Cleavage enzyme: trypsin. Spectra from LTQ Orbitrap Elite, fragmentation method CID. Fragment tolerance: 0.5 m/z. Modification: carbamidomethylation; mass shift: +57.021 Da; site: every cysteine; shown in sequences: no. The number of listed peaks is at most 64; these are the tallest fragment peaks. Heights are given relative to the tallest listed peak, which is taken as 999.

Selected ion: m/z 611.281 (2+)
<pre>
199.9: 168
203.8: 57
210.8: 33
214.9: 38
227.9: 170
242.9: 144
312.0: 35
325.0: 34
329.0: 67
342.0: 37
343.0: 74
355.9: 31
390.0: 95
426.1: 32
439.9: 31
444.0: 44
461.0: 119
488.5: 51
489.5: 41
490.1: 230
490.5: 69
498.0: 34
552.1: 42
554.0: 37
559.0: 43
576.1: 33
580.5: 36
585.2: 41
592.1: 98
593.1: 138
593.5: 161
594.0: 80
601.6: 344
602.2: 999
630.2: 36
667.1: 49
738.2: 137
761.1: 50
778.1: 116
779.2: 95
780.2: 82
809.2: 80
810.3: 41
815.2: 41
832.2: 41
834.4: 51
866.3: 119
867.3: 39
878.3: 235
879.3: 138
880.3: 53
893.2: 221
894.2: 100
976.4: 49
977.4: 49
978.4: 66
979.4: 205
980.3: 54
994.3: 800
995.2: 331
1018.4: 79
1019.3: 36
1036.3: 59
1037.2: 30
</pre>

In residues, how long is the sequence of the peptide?
Its length is 11 residues.

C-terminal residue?
Residue: lysine (K).

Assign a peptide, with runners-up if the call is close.
NLTDWMAGEGK
Confidence: high, 99%
Not ruled out: n/a

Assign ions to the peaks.
a2 at 199.9 | b2 at 227.9 | b3-NH3 at 312.0 | b3 at 329.0 | y4 at 390.0 | b4-H2O at 426.1 | y5 at 461.0 | y6 at 592.1 | parent-H2O²⁺ at 602.2 | b5 at 630.2 | y7 at 778.1 | b7-NH3 at 815.2 | b7 at 832.2 | y8 at 893.2 | y8 13C at 894.2 | y9 at 994.3 | y9 13C at 995.2 | b9 at 1018.4 | b9 13C at 1019.3

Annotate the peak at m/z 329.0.
The m/z 329.0 peak is b3, meaning the first 3 residues (NLT), charge 1+.

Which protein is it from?
ABC transporter substrate-binding protein (A4U53_25455, A0A179BNE1, Rhizobium leguminosarum), residues 140 to 150; it is shared, with other genes numbering 8.

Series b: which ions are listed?
b2, b3, b5, b7 and b9.